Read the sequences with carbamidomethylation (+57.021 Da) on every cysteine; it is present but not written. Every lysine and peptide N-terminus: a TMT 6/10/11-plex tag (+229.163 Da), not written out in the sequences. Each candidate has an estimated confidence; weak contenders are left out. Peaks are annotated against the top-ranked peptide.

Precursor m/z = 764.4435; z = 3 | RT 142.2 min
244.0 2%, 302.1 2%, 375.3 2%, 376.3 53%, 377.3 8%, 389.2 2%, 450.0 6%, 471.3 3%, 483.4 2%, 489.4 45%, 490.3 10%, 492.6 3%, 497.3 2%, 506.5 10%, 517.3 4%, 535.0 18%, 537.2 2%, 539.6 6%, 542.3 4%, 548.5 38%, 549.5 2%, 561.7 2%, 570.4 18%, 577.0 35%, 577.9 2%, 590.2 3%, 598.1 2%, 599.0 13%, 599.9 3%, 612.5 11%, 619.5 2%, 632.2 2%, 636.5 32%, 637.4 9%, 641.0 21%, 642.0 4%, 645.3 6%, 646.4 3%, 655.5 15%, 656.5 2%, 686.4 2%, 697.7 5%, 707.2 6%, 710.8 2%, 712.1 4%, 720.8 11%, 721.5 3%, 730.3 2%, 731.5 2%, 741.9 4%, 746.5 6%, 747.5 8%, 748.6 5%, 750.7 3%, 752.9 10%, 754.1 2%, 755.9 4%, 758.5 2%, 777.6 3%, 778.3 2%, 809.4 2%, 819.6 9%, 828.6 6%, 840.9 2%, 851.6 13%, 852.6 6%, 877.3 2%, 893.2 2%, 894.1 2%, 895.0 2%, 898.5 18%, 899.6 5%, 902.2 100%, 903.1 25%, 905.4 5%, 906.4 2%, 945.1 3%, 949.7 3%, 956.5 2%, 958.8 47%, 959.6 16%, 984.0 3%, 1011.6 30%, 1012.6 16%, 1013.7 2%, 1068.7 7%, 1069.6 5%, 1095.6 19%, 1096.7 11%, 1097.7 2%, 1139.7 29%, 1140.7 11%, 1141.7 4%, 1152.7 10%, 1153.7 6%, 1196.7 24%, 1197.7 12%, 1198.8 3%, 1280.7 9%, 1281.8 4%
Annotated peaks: 902.2: b15^2+, 376.3: y1, 958.8: b16^2+, 489.4: y2, 548.5: y7^2+, 577.0: y8^2+, 636.5: y3, 1011.6: b7, 1139.7: b9, 1196.7: b10, 641.0: y10^2+, 1095.6: y7, 535.0: b8^2+, 898.5: b6, 570.4: b9^2+, 1012.6: b7 13C, 655.5: b4, 851.6: y5, 599.0: b10^2+, 1197.7: b10 13C, 720.8: b12^2+, 1140.7: b9 13C, 1096.7: y7 13C, 612.5: y9^2+, 752.9: y12-18^2+, 1152.7: y8, 490.3: y2 13C, 506.5: b7^2+, 1280.7: y10, 747.5: y4-17, 377.3: y1 13C, 1068.7: b8, 746.5: y4-18, 1153.7: y8 13C, 828.6: b14^2+, 852.6: y5 13C, 1069.6: b8 13C, 697.7: y11^2+, 899.6: b6 13C, 748.6: y4-17 13C, 1281.8: y10 13C, 542.3: b3, 471.3: b2, 656.5: b4 13C
Candidates, best first:
1. IQAINEIGAGPFSQFIK, 99%
Explained intensity: 79%
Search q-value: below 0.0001
Species: Homo sapiens
Observed mass: 2290.309 Da

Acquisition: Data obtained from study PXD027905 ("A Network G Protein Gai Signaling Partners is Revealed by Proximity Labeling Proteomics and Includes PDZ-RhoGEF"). Taxonomy: Homo sapiens. Proteins were cut into peptides with trypsin. Instrument: Orbitrap Fusion, CID. Fragment m/z values are accurate only to about 0.5.